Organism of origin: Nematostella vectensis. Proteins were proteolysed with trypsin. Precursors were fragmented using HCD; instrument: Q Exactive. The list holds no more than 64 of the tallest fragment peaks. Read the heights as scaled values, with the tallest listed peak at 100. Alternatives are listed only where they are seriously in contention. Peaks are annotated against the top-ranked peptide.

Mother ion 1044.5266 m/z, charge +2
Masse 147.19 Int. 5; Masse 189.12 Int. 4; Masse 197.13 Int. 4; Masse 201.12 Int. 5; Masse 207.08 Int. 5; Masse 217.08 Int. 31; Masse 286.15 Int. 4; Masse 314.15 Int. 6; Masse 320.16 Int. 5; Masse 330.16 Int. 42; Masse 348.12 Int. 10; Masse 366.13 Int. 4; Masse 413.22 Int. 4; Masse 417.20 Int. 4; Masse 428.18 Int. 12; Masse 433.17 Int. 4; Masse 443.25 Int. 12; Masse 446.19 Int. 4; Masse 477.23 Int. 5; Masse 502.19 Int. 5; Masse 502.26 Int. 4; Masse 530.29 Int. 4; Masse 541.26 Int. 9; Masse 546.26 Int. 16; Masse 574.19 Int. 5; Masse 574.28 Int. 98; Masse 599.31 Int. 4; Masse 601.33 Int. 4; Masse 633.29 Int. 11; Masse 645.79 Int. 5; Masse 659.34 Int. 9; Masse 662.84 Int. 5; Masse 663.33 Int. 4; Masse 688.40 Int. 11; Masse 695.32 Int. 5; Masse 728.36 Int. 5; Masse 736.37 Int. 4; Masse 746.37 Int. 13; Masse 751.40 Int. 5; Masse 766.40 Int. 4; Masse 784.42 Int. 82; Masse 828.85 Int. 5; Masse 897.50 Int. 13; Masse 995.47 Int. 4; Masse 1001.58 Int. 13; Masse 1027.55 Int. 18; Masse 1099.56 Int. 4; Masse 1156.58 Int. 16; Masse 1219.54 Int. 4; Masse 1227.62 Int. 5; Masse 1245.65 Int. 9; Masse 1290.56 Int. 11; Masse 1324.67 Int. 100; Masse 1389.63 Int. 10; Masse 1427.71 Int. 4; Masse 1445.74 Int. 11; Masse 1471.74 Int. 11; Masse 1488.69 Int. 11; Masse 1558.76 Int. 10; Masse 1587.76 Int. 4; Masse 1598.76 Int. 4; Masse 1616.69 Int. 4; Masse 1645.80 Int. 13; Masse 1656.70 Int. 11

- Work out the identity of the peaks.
  477.23 -> y5 | 574.28 -> y6 | 784.42 -> y8 | 897.50 -> y9 | 1099.56 -> y11 | 1156.58 -> y12 | 1227.62 -> y13 | 1324.67 -> y14 | 662.84 -> y14^2 | 1471.74 -> y15 | 736.37 -> y15^2 | 1558.76 -> y16 | 1645.80 -> y17 | 217.08 -> b2 | 330.16 -> b3 | 443.25 -> b4 | 766.40 -> y8-H2O | 599.31 -> b6-H2O | 746.37 -> b7-H2O | 201.12 -> internal-LS | 428.18 -> internal-PAGSD | 541.26 -> internal-PAGSDI

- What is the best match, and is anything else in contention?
  SELLSSFPAGSDIPLPGSGEK (confidence 0.99)